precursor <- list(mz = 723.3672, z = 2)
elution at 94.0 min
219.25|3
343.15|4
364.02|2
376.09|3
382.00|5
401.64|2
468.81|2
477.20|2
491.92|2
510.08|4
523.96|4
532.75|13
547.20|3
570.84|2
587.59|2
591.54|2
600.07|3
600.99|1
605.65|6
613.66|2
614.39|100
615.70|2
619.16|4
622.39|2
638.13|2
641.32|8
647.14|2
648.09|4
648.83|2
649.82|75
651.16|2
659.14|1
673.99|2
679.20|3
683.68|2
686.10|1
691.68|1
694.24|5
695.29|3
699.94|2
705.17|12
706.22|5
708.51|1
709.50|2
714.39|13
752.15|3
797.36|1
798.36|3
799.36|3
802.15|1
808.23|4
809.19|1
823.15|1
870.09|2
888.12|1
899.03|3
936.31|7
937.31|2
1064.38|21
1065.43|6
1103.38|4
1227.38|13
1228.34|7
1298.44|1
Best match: [TMT6plex]-IGFFNQQYAE
How sure: firm
Modifications: a TMT 6/10/11-plex tag on the N-terminus
Calculated mass: 1444.7190 Da
Error: +0.6 ppm
Taxon: Homo sapiens
Observed mass: 1444.720 Da
Cleavage: one end was not made by the enzyme
Peaks accounted for:
343.15: b1
382.00: y3
510.08: y4
547.20: b3
638.13: y5
694.24: b4
714.39: p-H2O 2+
752.15: y6
808.23: b5
809.19: b5 iso1
936.31: b6
937.31: b6 iso1
1064.38: b7
1065.43: b7 iso1
1103.38: y9
1227.38: b8
1228.34: b8 iso1

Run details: Sample: Homo sapiens. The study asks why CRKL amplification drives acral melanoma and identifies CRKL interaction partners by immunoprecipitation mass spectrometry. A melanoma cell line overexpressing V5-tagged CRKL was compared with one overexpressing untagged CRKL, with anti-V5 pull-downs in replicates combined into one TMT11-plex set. Recorded for this sample: strain: WM3918; material: melanoma cells; genotype: CRKL overexpression; extract: anti-V5 immunoprecipitation; multiplexed groups: V5-tagged CRKL bait (6 replicates) and untagged CRKL control (5 replicates). Proteins were cut into peptides with trypsin. Instrument: Orbitrap Fusion Lumos (fragmentation by CID). Fragments were measured at unit resolution, so match them within 0.5 m/z.